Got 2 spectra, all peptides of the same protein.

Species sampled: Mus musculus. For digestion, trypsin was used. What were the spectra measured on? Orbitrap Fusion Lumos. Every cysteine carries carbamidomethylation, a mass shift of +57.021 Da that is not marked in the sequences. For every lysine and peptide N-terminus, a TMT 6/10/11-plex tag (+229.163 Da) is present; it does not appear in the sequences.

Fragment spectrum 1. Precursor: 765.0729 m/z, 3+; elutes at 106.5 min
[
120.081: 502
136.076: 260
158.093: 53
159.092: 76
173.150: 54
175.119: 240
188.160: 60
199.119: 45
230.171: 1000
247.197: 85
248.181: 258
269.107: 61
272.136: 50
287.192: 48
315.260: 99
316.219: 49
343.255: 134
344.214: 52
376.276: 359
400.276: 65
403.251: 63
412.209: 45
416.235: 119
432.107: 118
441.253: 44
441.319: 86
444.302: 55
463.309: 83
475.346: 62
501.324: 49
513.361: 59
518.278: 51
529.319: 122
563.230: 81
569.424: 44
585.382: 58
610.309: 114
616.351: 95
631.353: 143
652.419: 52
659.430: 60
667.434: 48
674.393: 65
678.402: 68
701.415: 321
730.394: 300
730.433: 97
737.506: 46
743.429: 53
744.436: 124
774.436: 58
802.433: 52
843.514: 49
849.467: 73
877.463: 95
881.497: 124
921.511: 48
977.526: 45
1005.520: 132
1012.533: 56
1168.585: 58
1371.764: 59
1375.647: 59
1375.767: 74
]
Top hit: GEISNFQYLMHLNTLAGR
Match confidence: 99%
Peak assignments:
230.17	whole tag
120.08	imm. F
730.39	b5
136.08	imm. Y
175.12	y1
631.35	y6
1005.52	b7
881.50	y8
744.44	y7
529.32	b3
416.24	b2
616.35	b4
877.46	b6
849.47	a6
1168.59	b8
1012.53	y9
158.09	y1-NH3
501.32	a3
287.19	b1
977.53	a7
441.25	y8++

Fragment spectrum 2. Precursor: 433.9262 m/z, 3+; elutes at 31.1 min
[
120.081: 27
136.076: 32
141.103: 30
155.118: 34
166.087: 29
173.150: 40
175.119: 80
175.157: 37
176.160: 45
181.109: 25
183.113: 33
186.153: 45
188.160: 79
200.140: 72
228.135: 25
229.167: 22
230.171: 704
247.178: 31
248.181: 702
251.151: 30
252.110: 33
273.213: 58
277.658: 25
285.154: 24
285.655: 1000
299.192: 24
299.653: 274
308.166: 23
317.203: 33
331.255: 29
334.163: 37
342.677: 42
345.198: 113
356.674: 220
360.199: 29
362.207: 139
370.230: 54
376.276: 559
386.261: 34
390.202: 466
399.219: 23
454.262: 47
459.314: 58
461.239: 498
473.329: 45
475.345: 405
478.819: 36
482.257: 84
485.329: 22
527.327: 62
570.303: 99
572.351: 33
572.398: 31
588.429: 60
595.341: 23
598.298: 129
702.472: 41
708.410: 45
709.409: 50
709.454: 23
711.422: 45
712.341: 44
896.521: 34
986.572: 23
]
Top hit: CAHNIVK
Match confidence: 99%
Peak assignments:
230.17	whole tag
376.28	y1
461.24	b2
390.20	b1
475.35	y2
299.65	b3++
356.67	b4++
362.21	a1
598.30	b3
570.30	a3
200.14	int(NI-CO)
588.43	y3
712.34	b4
702.47	y4
252.11	int(HN)
228.14	int(NI)

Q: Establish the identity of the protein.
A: WD repeat and FYVE domain-containing protein 3 (Wdfy3, Q6VNB8).